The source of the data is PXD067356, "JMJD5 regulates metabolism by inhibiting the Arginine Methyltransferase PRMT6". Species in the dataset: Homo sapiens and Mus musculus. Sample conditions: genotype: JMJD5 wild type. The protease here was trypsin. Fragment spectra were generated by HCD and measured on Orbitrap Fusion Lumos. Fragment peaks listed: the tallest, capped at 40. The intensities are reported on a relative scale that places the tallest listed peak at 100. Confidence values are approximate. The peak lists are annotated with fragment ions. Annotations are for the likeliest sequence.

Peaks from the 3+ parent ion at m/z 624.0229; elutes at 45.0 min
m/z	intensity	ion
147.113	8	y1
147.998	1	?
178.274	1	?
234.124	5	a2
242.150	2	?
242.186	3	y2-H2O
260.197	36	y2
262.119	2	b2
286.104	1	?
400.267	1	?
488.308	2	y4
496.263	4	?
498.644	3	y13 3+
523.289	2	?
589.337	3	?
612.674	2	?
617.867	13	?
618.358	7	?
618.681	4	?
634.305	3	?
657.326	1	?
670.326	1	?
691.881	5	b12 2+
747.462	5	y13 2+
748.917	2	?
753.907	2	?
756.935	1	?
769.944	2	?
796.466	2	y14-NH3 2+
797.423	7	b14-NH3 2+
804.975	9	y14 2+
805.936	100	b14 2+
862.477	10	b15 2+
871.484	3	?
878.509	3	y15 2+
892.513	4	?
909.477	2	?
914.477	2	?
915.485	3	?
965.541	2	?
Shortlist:
1) NFDLRPGVIVRDLDLK (prob. 90%)
Calculated mass: 1869.0472 Da; Precursor mass error: -0.2 ppm; Explained intensity: 74%; Bonds covered: 6 of 15; Order taken from the database: L4-D12, L13-D14